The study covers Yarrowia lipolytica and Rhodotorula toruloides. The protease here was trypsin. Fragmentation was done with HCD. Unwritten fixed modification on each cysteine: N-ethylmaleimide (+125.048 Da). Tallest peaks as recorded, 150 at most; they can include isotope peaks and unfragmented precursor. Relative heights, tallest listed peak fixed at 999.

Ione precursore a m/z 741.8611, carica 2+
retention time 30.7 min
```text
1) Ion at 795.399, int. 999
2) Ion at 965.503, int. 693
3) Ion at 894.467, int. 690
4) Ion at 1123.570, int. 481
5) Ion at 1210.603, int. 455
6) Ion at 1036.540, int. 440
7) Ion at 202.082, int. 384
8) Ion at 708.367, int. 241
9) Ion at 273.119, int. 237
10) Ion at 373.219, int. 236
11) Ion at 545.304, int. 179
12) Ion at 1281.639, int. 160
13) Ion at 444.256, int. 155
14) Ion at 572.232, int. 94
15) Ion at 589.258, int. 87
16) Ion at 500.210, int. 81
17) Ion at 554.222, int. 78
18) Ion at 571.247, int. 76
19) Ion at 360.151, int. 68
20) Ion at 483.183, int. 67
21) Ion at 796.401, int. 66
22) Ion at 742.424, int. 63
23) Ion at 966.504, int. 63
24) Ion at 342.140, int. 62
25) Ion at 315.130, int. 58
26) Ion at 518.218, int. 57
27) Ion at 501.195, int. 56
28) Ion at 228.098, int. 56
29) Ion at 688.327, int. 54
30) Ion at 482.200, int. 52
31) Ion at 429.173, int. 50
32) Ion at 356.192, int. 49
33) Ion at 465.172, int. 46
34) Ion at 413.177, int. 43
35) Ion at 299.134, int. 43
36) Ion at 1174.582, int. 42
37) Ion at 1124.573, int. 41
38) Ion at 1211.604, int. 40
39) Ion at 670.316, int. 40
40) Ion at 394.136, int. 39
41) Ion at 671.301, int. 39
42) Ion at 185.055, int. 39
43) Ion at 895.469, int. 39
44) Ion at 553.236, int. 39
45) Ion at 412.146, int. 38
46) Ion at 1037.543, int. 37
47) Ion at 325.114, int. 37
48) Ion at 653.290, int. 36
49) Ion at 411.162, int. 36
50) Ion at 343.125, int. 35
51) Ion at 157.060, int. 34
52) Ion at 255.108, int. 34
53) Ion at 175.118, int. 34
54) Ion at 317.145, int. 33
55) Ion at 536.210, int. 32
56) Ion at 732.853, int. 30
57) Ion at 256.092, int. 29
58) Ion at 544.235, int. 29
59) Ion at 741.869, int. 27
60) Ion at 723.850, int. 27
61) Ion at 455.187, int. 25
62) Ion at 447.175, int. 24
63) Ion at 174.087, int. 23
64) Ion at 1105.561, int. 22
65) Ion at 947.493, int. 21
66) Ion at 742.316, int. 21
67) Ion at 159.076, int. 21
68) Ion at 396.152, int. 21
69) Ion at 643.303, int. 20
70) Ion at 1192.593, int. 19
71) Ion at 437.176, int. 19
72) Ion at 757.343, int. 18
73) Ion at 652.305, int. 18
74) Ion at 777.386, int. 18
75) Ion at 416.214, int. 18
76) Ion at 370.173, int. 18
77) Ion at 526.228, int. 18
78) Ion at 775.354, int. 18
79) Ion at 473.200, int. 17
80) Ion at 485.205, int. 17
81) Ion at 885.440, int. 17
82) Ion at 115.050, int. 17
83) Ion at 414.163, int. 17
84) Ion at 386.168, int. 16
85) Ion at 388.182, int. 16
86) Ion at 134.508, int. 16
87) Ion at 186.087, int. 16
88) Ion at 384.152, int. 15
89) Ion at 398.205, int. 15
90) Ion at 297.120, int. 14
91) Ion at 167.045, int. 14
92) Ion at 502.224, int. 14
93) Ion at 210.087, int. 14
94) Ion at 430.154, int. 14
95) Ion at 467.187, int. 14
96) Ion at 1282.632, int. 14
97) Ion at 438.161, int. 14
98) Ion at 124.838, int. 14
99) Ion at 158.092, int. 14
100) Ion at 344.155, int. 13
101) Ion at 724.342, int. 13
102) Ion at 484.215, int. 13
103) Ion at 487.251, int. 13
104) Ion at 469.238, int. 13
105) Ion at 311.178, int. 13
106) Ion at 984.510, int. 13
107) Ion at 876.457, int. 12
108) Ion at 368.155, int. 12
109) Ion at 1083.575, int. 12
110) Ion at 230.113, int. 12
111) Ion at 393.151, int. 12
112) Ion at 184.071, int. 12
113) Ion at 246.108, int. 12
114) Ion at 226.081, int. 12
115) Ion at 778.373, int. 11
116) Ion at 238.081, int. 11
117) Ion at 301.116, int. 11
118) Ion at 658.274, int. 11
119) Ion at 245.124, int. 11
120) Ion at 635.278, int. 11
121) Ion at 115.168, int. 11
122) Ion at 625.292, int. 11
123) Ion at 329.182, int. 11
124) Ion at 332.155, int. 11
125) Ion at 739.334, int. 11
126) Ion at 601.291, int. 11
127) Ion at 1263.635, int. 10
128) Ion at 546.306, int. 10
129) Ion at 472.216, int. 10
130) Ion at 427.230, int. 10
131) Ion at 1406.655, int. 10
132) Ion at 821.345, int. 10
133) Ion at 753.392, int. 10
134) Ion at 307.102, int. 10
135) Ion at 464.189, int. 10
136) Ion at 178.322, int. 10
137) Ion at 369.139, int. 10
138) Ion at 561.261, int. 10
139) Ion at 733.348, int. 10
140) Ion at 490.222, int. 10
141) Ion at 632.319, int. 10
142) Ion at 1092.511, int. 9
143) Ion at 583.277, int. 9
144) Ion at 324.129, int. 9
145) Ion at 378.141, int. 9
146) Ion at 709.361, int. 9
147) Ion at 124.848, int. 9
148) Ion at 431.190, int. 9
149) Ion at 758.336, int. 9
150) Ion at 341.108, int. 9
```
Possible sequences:
1. SNASSAAVSYTAPTR - 99%
Formula: C61H99N19O24
Monoisotopic mass: 1481.7110 Da
Precursor error: -2.3 ppm
Explained intensity: 81%
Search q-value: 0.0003
Protein match: Proteophosphoglycan ppg4 (FGENESH: predicted gene_1.600, A0A0K3C508)
Protein's organism: Rhodotorula toruloides
Measured neutral mass: 1481.708 Da
Peak assignments: 795.399 y7; 965.503 y9; 894.467 y8; 1123.570 y11; 1210.603 y12; 1036.540 y10; 202.082 b2; 708.367 y6; 273.119 b3; 373.219 y3; 545.304 y5; 1281.639 y13; 444.256 y4; 572.232 b7-NH3; 589.258 b7; 500.210 b6-H2O; 571.247 b7-H2O; 360.151 b4; 796.401 y7 isotope; 966.504 y9 isotope; 342.140 b4-H2O; 518.218 b6; 501.195 b6-NH3; 228.098 int. ASS-H2O; 688.327 b8; 429.173 b5-H2O; 356.192 y3-NH3; 1124.573 y11 isotope; 1211.604 y12 isotope; 670.316 b8-H2O; 671.301 b8-NH3; 185.055 b2-NH3; 895.469 y8 isotope; 1037.543 y10 isotope; 343.125 b4-NH3; 255.108 b3-H2O; 175.118 y1; 317.145 int. ASSA; 732.853 parent-H2O^2+; 256.092 b3-NH3; 174.087 a2; 1105.561 y11-H2O; 947.493 y9-H2O; 159.076 int. AS; 1192.593 y12-H2O; 757.343 b9-H2O; 777.386 y7-H2O; 775.354 b9; 186.087 int. NA; 398.205 y7^2+; 430.154 b5-NH3; 1282.632 y13 isotope; 158.092 y1-NH3; 876.457 y8-H2O; 230.113 int. SAA; 184.071 b2-H2O; 246.108 int. ASS; 778.373 y7-NH3; 245.124 a3; 329.182 int. SAAV; 332.155 a4; 1263.635 y13-H2O; 546.306 y5 isotope; 427.230 y4-NH3; 561.261 a7; 733.348 parent-H2O^2+ isotope; 490.222 a6; 632.319 y13-H2O^2+; 758.336 b9-NH3